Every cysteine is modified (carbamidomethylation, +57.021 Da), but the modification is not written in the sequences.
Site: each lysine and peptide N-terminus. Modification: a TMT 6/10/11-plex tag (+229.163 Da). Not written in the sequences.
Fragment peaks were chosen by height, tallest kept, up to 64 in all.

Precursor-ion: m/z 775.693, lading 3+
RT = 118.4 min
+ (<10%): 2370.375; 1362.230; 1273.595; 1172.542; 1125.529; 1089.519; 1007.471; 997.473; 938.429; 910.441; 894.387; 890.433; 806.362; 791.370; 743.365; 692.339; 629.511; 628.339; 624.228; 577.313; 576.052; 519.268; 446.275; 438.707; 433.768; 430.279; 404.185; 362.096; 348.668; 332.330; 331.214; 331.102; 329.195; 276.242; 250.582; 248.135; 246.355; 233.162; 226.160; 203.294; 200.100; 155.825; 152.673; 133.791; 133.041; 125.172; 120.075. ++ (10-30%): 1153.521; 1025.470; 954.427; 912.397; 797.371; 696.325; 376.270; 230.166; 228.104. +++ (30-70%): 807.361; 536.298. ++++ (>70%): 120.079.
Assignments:
120.079	F immonium
807.361	b5
536.298	y2
912.397	y5
696.325	y3
954.427	b6
1025.470	b7
376.270	y1
797.371	y4
1153.521	b8
230.166	tag ion
894.387	y5-H2O
200.100	internal AQ
743.365	b5-CH4SO
692.339	b4
1125.529	a8
997.473	a7
577.313	b3
430.279	b2
133.041	C(cam) immonium
331.214	b1
1172.542	y7
890.433	b6-CH4SO
1089.519	b8-CH4SO
519.268	y2-NH3
628.339	b4-CH4SO
348.668	y3++
Peptide: TVM[+15.9949]DDFAQFLDTCCK (prob. 99%)
Intensity explained: 82%
Measured neutral mass: 2324.057 Da

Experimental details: The origin of the sample is Mus musculus. Sample conditions: run type: fraction series; material: striatum; mixed conditions: vehicle + L-dopa and sitagliptin + L-dopa; fraction: fraction 05. For digestion, trypsin was used. Instrument = Orbitrap Exploris 240; fragmentation = HCD.